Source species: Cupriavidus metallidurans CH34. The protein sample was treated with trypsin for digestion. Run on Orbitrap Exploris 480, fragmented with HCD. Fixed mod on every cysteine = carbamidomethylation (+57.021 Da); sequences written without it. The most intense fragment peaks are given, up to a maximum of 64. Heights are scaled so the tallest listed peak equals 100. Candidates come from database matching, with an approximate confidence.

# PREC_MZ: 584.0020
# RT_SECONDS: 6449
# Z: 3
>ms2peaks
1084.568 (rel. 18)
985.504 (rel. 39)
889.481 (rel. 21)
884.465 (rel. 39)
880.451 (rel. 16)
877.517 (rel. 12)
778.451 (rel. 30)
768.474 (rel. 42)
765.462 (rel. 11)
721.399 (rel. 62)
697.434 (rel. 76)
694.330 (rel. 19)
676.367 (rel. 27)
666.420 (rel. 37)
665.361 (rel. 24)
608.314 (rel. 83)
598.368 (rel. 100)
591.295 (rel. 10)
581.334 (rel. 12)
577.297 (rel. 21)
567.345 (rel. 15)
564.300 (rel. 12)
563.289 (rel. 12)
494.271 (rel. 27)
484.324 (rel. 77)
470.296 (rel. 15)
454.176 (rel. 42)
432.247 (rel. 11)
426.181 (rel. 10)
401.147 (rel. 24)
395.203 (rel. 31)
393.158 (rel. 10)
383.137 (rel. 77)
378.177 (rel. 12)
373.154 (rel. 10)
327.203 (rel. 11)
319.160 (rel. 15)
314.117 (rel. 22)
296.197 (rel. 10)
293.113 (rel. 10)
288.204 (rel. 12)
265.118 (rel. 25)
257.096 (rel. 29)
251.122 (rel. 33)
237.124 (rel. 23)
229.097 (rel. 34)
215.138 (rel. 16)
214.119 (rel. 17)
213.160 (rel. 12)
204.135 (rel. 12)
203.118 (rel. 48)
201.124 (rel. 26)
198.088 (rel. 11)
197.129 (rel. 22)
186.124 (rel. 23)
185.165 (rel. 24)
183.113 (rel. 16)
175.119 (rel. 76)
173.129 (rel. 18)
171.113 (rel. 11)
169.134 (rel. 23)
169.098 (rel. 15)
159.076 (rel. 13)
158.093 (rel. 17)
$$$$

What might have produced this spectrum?
- IKIDPVVTYLNVGYR (99%)

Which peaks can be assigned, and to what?
* 608.31 = y5
* 175.12 = y1
* 721.40 = y6
* 985.50 = y8
* 884.47 = y7
* 666.42 = b6
* 395.20 = y3
* 494.27 = y4
* 169.13 = b3-H2O++
* 1084.57 = y9
* 158.09 = y1-NH3
* 567.35 = b5
* 470.30 = b4
* 378.18 = y3-NH3
* 327.20 = int. LNV
* 296.20 = int. PVV

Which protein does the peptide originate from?
Porin, OmpW family (ompW1, Q1LHH8), residues 226 to 240.